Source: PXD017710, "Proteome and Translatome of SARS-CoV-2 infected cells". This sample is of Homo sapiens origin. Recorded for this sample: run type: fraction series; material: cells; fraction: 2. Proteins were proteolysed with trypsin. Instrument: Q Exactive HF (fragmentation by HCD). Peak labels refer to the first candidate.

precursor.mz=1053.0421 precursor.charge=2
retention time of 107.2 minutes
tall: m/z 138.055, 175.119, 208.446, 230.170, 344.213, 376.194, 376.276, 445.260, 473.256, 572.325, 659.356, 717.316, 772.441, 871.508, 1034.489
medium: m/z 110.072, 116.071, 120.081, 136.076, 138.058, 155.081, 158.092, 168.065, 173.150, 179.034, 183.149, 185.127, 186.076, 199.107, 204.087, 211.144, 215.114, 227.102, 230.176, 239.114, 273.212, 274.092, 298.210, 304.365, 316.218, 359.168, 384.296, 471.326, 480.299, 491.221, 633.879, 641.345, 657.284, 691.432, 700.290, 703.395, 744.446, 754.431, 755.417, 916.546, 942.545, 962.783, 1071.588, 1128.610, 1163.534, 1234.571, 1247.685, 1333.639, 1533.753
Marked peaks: 175.119 -> y1 +R, 376.194 -> y4 +GSG, 491.221 -> y5 +D, 717.316 -> y7 +PE, 1034.489 -> y10 +GFL, 1163.534 -> y11 +E, 1234.571 -> y12 +A, 1333.639 -> y13 +V, 1533.753 -> y15 +SL, 344.213 -> b1 +(tmt)-N, 473.256 -> b2 +E, 572.325 -> b3 +V, 659.356 -> b4 +S, 772.441 -> b5 +L, 871.508 -> b6 +V, 942.545 -> b7 +A, 1071.588 -> b8 +E, 1128.610 -> b9 +G, 158.092 -> y1-NH3, 215.114 -> y2-NH3, 359.168 -> y4-NH3, 700.290 -> y7-NH3, 641.345 -> b4-H2O, 754.431 -> b5-H2O, 755.417 -> b5-NH3, 316.218 -> a1, 445.260 -> a2, 744.446 -> a5, 183.149 -> int LP-CO, 199.107 -> int PE-CO, 211.144 -> int LP, 227.102 -> int PE, 120.081 -> Imm-F, 230.170 -> tag ion
Top candidate: (tmt)-NEVSLVAEGFLPEDGSGR - firm
Elemental formula: C88[13C]4H146N23[15N]O32; Intensity explained: 70%; Bonds covered: 13 of 17; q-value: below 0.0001; Protein's organism: Homo sapiens